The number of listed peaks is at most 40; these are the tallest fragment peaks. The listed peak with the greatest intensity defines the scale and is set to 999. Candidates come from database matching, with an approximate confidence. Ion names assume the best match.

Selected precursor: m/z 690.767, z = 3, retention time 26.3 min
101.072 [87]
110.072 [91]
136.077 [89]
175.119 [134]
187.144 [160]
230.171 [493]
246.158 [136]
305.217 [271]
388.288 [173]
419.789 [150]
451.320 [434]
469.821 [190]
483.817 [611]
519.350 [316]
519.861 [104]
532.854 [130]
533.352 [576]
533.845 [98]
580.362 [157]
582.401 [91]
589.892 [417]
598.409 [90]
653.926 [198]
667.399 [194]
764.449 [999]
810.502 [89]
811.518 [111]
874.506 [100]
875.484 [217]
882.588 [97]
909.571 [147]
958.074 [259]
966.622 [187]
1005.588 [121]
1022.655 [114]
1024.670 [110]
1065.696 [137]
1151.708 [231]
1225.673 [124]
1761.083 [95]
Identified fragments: 764.45 is y(4) | 483.82 is b(3) 2+ | 533.35 is b(4) 2+ | 451.32 is y(1) | 589.89 is b(5) 2+ | 305.22 is whole tag | 875.48 is y(5)-NH3 | 653.93 is b(6) 2+ | 667.40 is y(3) | 966.62 is b(3) | 580.36 is y(2) | 419.79 is b(2) 2+ | 1065.70 is b(4) | 1005.59 is y(6) | 874.51 is y(5)-H2O | 101.07 is immonium Q
Proposed peptides:
* [TMTpro]-K[TMTpro]TQVLQPSEK[TMTpro] (0.99)
Molecular formula: C74[13C]21H163N17[15N]6O26
Explained intensity: 57%
Bonds covered: 8 of 9
From protein: Mitochondrial inner membrane m-AAA protease component AFG3L1 (Afg3l1, Q920A7)
Position in protein: 551-560

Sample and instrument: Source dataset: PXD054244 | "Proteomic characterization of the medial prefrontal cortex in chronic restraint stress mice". Organism(s): Mus musculus. Experimental condition: material: medial prefrontal cortex. The protein sample was treated with trypsin for digestion. MS/MS acquired on Orbitrap Fusion Lumos.